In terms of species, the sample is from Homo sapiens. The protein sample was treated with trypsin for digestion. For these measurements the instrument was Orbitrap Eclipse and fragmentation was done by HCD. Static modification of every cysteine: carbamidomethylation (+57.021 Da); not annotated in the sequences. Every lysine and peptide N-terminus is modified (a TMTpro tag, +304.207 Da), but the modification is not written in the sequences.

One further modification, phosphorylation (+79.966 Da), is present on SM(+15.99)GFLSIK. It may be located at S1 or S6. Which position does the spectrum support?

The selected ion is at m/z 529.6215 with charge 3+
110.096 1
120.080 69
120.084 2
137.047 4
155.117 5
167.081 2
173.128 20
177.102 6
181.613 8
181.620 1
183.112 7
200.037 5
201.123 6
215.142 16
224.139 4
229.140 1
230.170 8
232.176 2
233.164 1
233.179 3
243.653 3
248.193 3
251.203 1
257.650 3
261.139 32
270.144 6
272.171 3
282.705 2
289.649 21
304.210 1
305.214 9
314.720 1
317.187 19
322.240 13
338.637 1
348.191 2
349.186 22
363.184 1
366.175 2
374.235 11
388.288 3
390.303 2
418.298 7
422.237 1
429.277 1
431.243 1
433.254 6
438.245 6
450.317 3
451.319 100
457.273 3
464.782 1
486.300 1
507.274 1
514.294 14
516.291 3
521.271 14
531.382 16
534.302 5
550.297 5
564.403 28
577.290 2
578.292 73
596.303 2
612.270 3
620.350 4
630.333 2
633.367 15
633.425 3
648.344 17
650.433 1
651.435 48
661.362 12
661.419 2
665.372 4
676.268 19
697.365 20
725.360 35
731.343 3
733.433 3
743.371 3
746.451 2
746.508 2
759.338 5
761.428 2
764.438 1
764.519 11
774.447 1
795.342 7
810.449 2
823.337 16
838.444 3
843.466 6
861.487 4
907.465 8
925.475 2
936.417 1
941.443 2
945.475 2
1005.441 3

The site is S1, and the peptide is written S(+79.97)M(+15.99)GFLSIK. y(3) at 651.435, b(3) at 676.268 and b(4) at 823.337: consistent with S1, not with S6.

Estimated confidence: almost certain, 99%
Fragment annotation: 451.319 is y(1), 578.292 is b(3)-H3PO4, 120.080 is imm(F), 651.435 is y(3), 725.360 is b(4)-H3PO4, 564.403 is y(2), 173.128 is internal-LS-CO, 676.268 is b(3), 823.337 is b(4), 521.271 is b(2)-H3PO4, 764.519 is y(4), 305.214 is cleaved tag, 183.112 is internal-LS-H2O, 795.342 is a(4), 201.123 is internal-LS, 759.338 is b(4)-CH4SO, 838.444 is b(5)-H3PO4, 633.425 is y(3)-H2O, 612.270 is b(3)-CH4SO, 1005.441 is b(6)-H2O, 925.475 is b(6)-H3PO4, 746.508 is y(4)-H2O, 348.191 is internal-FLS, 282.705 is y(2)(2+), 936.417 is b(5)